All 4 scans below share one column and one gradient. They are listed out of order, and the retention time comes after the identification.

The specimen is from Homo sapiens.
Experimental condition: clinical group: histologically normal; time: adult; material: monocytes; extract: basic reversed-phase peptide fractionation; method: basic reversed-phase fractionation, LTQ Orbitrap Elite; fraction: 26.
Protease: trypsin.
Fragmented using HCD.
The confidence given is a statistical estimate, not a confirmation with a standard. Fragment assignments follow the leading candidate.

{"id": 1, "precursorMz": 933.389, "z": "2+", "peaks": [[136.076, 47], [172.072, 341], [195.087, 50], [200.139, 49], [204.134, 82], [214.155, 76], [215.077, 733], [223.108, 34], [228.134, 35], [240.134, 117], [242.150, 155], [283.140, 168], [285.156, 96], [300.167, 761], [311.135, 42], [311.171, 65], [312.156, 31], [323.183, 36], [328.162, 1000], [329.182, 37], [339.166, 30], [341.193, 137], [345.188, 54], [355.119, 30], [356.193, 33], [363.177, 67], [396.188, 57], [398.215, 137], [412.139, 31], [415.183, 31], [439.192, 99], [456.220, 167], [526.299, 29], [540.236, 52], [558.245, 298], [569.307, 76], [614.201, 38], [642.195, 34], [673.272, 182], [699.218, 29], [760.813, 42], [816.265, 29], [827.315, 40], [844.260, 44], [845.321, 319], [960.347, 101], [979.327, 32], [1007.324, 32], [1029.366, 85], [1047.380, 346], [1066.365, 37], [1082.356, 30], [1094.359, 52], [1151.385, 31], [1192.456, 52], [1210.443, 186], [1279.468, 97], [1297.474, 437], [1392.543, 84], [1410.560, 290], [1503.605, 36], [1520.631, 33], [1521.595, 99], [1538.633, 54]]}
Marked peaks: y2+ at 204.134, y3+ at 341.193, y4+ at 398.215, y5+ at 558.245, y6+ at 673.272, y8+ at 845.321, y9+ at 960.347, y10+ at 1047.380, y11+ at 1210.443, y12+ at 1297.474, y13+ at 1410.560, b2+ at 215.077, b3+ at 328.162, b4+ at 456.220, b5+ at 569.307, y3-H2O+ at 323.183, y8-H2O+ at 827.315, y10-H2O+ at 1029.366, y12-H2O+ at 1279.468, y13-H2O+ at 1392.543, y14-NH3+ at 1521.595, y14-H2O++ at 760.813, b3-NH3+ at 311.135, b4-NH3+ at 439.192, a3+ at 300.167, int GH at 195.087, int NI-CO at 200.139, int IQ-CO at 214.155, int NI at 228.134, int IQ at 242.150, int QLS-H2O at 311.171, int QLS at 329.182, int C(+57.02)GH at 355.119, int NIQ at 356.193, int C(+57.02)GHG at 412.139, imm Y at 136.076
Top candidate: (+43.01)-GNIQLSYSDGDDC(+57.02)GHGK
ID confidence: 99%
Recorded at 27.9 min

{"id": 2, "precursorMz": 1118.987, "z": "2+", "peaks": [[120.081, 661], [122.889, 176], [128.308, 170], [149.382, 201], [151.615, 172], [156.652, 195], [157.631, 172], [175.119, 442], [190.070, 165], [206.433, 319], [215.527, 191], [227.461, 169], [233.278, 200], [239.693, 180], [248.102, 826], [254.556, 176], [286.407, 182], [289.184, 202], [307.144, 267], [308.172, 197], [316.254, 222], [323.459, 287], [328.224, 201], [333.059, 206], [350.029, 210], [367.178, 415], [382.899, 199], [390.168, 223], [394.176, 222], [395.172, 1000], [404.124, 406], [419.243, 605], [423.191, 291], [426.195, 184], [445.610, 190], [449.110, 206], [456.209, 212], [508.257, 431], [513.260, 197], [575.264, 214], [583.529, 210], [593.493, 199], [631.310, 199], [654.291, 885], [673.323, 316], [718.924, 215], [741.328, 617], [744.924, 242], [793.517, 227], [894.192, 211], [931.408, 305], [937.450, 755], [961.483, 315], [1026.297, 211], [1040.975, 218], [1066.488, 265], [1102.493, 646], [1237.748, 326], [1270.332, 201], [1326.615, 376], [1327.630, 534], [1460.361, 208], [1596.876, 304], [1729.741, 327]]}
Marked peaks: y2+ at 307.144, y3+ at 394.176, y5+ at 654.291, y6+ at 741.328, y8+ at 937.450, y9+ at 1066.488, y11+ at 1326.615, y14+ at 1729.741, b2+ at 248.102, b3+ at 395.172, b4+ at 508.257, a3+ at 367.178, int PYE at 390.168, int C(+57.02)DQ at 404.124, int PVSPYS at 631.310, int PYEPVS at 673.323, imm F at 120.081
Top candidate: (+43.01)-GFFIC(+57.02)DQPYEPVSPYSC(+57.02)K
ID confidence: 99%
Recorded at 66.1 min

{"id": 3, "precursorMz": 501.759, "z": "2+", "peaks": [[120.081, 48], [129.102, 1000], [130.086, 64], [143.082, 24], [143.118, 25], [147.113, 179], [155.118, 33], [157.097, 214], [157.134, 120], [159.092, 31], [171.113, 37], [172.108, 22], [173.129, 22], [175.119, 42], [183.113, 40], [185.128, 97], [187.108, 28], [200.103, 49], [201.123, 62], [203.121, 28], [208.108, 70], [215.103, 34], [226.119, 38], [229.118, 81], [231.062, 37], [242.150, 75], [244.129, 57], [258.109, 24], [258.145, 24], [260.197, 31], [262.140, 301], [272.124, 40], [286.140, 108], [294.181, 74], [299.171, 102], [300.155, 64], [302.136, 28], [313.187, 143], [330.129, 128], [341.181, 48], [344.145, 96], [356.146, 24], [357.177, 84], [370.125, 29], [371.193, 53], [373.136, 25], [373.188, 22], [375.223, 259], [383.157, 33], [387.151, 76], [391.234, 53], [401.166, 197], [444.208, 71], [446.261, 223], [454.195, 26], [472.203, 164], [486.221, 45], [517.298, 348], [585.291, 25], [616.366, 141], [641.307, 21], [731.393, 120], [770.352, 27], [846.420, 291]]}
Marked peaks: y1+ at 147.113, y2+ at 262.140, y3+ at 375.223, y4+ at 446.261, y5+ at 517.298, y6+ at 616.366, y7+ at 731.393, y8+ at 846.420, b1+ at 157.097, b2+ at 272.124, b3+ at 387.151, b4+ at 486.221, y1-NH3+ at 130.086, a1+ at 129.102, a2+ at 244.129, int AA at 143.082, int VA-CO at 143.118, int AL-CO at 157.134, int VA at 171.113, int AL at 185.128, int DV-CO at 187.108, int LD-CO at 201.123, int DV at 215.103, int LD at 229.118, int DD at 231.062, int VAA at 242.150, int DVA at 286.140, int ALD at 300.155, int DDV at 330.129, int DVAA at 357.177, int AALD at 371.193, int DDVA at 401.166
Top candidate: (+43.01)-IDDVAALDK
ID confidence: 99%
Recorded at 48.8 min

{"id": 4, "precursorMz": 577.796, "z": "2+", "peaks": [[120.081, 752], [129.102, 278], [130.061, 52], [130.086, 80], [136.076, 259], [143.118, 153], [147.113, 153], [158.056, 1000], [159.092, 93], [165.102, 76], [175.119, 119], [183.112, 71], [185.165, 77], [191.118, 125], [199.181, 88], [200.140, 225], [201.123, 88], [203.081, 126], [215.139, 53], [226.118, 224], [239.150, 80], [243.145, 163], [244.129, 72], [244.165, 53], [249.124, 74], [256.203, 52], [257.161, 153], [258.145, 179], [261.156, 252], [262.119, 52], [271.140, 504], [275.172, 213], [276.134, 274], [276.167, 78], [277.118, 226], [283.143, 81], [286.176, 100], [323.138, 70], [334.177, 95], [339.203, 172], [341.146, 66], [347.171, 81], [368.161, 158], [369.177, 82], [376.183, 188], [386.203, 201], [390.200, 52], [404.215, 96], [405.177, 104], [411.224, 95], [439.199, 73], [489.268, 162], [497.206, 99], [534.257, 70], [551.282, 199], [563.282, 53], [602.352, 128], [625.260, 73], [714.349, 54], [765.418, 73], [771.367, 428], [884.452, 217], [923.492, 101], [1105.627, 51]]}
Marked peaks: y1+ at 147.113, y2+ at 275.172, y3+ at 404.215, y4+ at 551.282, y5+ at 714.349, y6+ at 771.367, y7+ at 884.452, b1+ at 158.056, b2+ at 271.140, y1-H2O+ at 129.102, y1-NH3+ at 130.086, y2-H2O+ at 257.161, y2-NH3+ at 258.145, y3-H2O+ at 386.203, y4-NH3+ at 534.257, a1+ at 130.061, a2+ at 243.145, int FE-CO at 249.124, int FE at 277.118, int IGY at 334.177, int GYF at 368.161, int FEQ at 405.177, int GYFE at 497.206, imm F at 120.081, imm Y at 136.076
Top candidate: (+43.01)-NIIGYFEQK
ID confidence: 99%
Recorded at 66.2 min